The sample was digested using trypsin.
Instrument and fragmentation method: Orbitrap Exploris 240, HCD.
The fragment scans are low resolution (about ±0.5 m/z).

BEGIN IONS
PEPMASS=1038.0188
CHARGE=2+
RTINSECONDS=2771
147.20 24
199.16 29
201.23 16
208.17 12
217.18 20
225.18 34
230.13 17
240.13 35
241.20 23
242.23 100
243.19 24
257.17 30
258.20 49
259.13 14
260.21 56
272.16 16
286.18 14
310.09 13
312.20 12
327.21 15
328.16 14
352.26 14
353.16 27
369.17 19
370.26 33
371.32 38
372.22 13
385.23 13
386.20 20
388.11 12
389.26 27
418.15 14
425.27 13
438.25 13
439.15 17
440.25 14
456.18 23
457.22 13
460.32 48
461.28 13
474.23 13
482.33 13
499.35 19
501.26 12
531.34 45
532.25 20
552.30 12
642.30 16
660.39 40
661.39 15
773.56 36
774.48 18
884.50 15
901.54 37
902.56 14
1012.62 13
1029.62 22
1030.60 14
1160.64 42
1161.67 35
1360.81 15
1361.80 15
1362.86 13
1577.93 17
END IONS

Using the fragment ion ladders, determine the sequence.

Precursor record: m/z 1038.0188 | charge 2+ | neutral mass 2074.023 Da.

The y ladder begins at 19.018 (water plus a proton) and is read from the C-terminus:
y1 147.20: +128.18 = K/Q
y2 260.21: +113.01 = L/I
y3 389.26: +129.05 = E
y4 460.32: +71.06 = A
y5 531.34: +71.02 = A
y6 660.39: +129.05 = E
y7 773.56: +113.17 = L/I
y8 901.54: +127.98 = K/Q
y9 1029.62: +128.08 = K/Q
y10 1160.64: +131.02 = M
y12 1360.81: +200.17 = a gap that could be A + E, or C + P, or L/I + S, or T + V
From the last y ion to the intact peptide (MH+): 714.22 = a stretch of undetermined residues

b ions: N-terminus first, starting mass one proton (1.007):
b2 242.23: +241.22 = a gap that could be K/Q + L/I
b3 370.26: +128.03 = K/Q
b4 499.35: +129.09 = E

b 499.35 plus y 1360.81 differs from the neutral mass plus two protons by 215.88 = a gap that could be C + L/I, or D + T, or E + S

The steps fix [241.22](K/Q)E[215.88][200.17]M(K/Q)(K/Q)LEAAEL(K/Q), where a mass stands for residues that they leave open. Read L as L or I.

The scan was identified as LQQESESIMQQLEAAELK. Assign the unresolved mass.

241.22 = LQ (calculated 241.143)
215.88 = SE (calculated 216.075)
200.17 = SI (calculated 200.116)
Whole peptide: calculated 2074.025 Da, measured 2074.023.

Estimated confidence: very high
Fragment assignments: 242.23 b2 | 260.21 y2 | 460.32 y4 | 531.34 y5 | 1160.64 y10 | 660.39 y6 | 371.32 y3-H2O | 901.54 y8 | 773.56 y7 | 1161.67 y10+i | 225.18 b2-NH3 | 370.26 b3 | 353.16 b3-NH3 | 389.26 y3 | 147.20 y1 | 1029.62 y9 | 532.25 y5+i | 499.35 b4 | 774.48 y7+i | 642.30 y6-H2O | 884.50 y8-NH3 | 661.39 y6+i | 1360.81 y12 | 1361.80 y12+i | 352.26 b3-H2O | 902.56 y8+i | 1030.60 y9+i | 461.28 y4+i | 1012.62 y9-NH3 | 482.33 b4-NH3